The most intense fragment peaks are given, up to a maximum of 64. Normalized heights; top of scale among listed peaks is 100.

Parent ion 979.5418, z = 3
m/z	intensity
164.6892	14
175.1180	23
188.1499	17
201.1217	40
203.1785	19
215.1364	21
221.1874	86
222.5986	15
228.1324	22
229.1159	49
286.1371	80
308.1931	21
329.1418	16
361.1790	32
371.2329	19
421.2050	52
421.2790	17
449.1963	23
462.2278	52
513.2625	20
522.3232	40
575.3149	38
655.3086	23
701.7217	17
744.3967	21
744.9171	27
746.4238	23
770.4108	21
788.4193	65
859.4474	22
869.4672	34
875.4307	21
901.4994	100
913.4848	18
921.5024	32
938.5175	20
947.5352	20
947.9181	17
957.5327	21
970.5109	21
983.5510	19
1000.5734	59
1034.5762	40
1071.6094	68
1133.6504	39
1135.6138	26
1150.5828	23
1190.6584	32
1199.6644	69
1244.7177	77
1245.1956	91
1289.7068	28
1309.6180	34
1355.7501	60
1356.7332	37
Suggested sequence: DLGYPPLLTPSSQIVGVQAVLNVITGER
Confidence: confident, 99%
Molecular formula: C132H218N34O41
Precursor mass error: +0.6 ppm
Bonds covered: 15 of 27
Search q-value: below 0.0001
From protein: Biotin/lipoyl-binding protein (ENJ61_03530, A0A7C5Q478)
Neutral mass: 2935.604 Da
Order not fixed by the main ion series: D1-L2, P5-L8, P10-V15, G16-V17, N22-V23, G26-E27
What each peak is:
ion	m/z
y1	175.1180
a2	201.1217
internal LT	215.1364
internal VQ	228.1324
b2	229.1159
b3	286.1371
internal PPL	308.1931
y3	361.1790
a4	421.2050
internal PPLL	421.2790
b4	449.1963
y4	462.2278
internal PSSQI	513.2625
internal PPLLT	522.3232
y5	575.3149
y7-H2O	770.4108
y7	788.4193
b8	869.4672
y8	901.4994
b9	970.5109
y9-NH3	983.5510
y9	1000.5734
y20^2	1034.5762
y10	1071.6094
y11	1199.6644
y24^2	1244.7177
y13	1355.7501

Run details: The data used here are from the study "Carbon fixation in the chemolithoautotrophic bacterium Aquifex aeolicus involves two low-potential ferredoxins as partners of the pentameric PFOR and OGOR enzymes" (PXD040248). In terms of species, the sample is from Aquifex aeolicus. The sample: strain: VF5; material: cells; medium: SME mineral medium with H2/CO2 and thiosulfate; time: late exponential phase; extract: soluble fraction. The sample was digested using trypsin. These are HCD spectra acquired on Q Exactive.